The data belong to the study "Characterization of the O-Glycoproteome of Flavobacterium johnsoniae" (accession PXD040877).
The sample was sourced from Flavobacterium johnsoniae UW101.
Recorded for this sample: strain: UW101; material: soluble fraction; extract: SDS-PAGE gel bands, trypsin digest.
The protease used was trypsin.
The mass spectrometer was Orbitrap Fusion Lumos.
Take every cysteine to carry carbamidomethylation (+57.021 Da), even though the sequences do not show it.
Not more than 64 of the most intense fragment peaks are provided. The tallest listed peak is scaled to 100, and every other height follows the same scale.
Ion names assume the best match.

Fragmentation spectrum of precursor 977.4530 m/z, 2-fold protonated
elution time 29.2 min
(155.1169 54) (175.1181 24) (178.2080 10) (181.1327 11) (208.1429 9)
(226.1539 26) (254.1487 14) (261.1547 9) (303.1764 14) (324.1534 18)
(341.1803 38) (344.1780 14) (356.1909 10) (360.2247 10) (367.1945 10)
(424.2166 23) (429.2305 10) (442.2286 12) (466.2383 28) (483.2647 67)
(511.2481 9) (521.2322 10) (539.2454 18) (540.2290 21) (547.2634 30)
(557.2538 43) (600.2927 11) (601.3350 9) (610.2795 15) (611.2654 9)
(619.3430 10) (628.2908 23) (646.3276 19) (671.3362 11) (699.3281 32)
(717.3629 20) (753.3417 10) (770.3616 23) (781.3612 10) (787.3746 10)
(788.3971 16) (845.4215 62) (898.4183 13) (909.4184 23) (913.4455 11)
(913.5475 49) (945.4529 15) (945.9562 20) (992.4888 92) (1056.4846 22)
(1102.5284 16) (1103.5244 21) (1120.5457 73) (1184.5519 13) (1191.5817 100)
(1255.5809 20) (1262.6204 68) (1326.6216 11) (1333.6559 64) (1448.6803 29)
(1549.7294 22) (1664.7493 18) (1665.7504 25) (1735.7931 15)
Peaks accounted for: y(1) at 175.12 | y(3) at 303.18 | y(5) at 547.26 | y(7) at 781.36 | y(9) at 909.42 | y(10) at 1056.48 | y(11) at 1184.55 | y(12) at 1255.58 | y(13) at 1326.62 | b(1) at 155.12 | b(2) at 226.15 | b(3) at 341.18 | b(4) at 442.23 | b(5) at 557.25 | b(6) at 628.29 | b(7) at 699.33 | b(8) at 770.36 | b(9) at 898.42 | y(5)-CH4SO at 483.26 | y(6)-CH4SO at 646.33 | y(7)-CH4SO at 717.36 | y(8)-CH4SO at 788.40 | y(9)-CH4SO at 845.42 | y(10)-CH4SO at 992.49 | y(11)-CH4SO at 1120.55 | y(12)-CH4SO at 1191.58 | y(13)-CH4SO at 1262.62 | y(14)-CH4SO at 1333.66 | y(15)-CH4SO at 1448.68 | y(16)-CH4SO at 1549.73 | y(17)-CH4SO at 1664.75 | y(18)-CH4SO at 1735.79 | b(2)-H2O at 208.14 | b(3)-NH3 at 324.15 | b(4)-H2O at 424.22 | b(5)-H2O at 539.25 | b(5)-NH3 at 540.23 | b(6)-H2O at 610.28 | b(6)-NH3 at 611.27 | b(8)-NH3 at 753.34 | a(6) at 600.29 | a(7) at 671.34 | parent-CH4SO(2+) at 945.45 | parent-CH4SO(2+) 13C at 945.96 | y(17)-CH4SO 13C at 1665.75
Candidate sequences:
1) [Delta:H(2)C(2)]-KADTDAAAQFGAAYPM[Oxidation]GAR [0.85]
Monoisotopic mass: 1952.9051 Da
Precursor error: -7.0 ppm
Share of listed intensity explained: 83%
Bonds covered: 14 of 18
From protein: 8-amino-7-oxononanoate synthase (Fjoh_2419, A5FH75)
Organism: Flavobacterium johnsoniae
Precursor neutral mass: 1952.891 Da